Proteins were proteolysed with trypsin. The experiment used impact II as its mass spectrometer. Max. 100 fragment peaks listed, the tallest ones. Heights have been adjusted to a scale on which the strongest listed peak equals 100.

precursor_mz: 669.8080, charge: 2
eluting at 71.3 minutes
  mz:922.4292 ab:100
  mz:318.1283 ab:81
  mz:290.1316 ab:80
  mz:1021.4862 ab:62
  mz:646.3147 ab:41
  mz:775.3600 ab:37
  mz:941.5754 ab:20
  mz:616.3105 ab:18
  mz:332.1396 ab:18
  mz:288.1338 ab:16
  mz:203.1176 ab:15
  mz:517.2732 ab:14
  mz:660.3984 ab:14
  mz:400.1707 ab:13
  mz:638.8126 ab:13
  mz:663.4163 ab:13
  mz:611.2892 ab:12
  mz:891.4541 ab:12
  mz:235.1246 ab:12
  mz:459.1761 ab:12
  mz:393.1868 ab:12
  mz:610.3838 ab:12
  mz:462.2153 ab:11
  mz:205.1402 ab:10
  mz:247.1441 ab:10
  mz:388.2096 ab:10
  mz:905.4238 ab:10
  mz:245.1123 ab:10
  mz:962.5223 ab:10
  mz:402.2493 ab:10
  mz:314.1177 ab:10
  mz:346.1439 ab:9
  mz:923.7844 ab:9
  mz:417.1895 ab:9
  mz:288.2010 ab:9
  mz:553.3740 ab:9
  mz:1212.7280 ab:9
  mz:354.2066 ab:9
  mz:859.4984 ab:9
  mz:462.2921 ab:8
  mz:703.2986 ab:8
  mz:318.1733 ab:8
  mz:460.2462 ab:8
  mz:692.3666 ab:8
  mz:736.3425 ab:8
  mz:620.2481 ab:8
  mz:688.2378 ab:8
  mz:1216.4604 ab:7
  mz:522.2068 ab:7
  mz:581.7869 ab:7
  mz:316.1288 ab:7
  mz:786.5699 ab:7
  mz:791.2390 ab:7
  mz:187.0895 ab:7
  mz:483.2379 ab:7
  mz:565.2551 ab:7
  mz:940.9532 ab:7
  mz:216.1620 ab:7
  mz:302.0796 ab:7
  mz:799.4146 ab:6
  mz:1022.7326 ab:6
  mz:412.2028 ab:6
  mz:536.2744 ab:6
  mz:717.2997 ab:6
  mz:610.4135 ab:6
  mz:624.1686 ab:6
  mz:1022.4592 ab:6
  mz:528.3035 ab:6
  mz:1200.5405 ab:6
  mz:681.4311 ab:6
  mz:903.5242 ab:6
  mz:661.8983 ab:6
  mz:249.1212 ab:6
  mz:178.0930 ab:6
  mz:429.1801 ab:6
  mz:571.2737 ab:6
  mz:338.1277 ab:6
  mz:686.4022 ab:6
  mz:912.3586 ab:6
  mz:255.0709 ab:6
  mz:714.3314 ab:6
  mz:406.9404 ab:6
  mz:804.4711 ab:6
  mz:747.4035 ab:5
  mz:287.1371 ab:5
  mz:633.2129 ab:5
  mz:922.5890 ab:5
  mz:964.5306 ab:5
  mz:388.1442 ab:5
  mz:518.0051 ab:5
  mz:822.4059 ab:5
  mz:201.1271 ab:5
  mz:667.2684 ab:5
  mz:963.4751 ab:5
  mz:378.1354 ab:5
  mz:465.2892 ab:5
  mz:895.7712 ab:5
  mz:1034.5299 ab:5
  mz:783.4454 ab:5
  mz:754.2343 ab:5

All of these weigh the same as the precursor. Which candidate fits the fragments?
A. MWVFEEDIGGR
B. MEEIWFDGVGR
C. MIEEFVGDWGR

Option A: MWVFEEDIGGR.

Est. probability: 0.99
Fragment matches:
ion	m/z
a2	290.13
b2	318.13
y4	402.25
b3	417.19
y5	517.27
y6	646.31
y7	775.36
y8	922.43
y9	1021.49